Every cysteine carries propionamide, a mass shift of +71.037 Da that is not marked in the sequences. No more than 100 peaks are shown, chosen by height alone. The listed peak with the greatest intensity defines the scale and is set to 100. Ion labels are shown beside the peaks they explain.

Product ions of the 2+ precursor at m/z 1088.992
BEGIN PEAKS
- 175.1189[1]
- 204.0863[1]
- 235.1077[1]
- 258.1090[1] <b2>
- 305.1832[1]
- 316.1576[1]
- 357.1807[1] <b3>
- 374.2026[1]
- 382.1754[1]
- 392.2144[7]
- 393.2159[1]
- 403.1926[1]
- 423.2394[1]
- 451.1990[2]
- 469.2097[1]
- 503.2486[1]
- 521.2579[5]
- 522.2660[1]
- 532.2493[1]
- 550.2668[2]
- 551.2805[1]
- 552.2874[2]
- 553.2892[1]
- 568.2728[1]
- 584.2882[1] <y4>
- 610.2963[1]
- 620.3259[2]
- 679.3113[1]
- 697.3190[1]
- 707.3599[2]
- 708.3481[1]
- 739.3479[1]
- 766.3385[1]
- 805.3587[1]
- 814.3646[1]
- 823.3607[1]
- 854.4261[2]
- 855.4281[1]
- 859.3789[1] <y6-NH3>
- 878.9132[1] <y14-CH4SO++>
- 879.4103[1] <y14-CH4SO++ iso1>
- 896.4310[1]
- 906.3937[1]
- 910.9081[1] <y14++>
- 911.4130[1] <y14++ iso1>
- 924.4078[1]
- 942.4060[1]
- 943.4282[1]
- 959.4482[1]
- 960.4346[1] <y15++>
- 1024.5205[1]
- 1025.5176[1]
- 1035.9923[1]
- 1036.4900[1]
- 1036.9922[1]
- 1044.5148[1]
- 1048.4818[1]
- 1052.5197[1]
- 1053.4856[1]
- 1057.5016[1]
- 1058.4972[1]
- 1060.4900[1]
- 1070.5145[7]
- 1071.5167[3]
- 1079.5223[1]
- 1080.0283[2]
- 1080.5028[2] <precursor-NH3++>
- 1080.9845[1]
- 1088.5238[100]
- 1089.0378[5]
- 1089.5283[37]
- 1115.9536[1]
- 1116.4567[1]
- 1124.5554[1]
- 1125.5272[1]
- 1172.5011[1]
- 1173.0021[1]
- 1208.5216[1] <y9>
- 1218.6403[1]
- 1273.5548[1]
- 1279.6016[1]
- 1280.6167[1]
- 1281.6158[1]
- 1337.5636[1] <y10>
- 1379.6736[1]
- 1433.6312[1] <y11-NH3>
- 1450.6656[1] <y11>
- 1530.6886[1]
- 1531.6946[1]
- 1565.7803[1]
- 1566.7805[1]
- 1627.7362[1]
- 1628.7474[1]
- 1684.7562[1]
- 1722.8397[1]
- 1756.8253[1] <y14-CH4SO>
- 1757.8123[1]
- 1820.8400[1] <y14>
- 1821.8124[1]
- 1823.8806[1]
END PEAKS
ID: QEVPSWLENM[+15.9949]AYEHHYK, strong, 90%
Modified residues: oxidation on M10; Monoisotopic mass: 2175.9684 Da; Matched intensity: 5%; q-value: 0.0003; Measured neutral mass: 2175.969 Da; Stretches of unproven order: Q1-E2, P4-W6, N9-E13, H14-K17

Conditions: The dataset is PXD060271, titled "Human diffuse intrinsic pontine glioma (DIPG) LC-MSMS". The sample comes from Homo sapiens. Peptides were generated by digestion with trypsin. Acquisition: HCD on Q Exactive HF.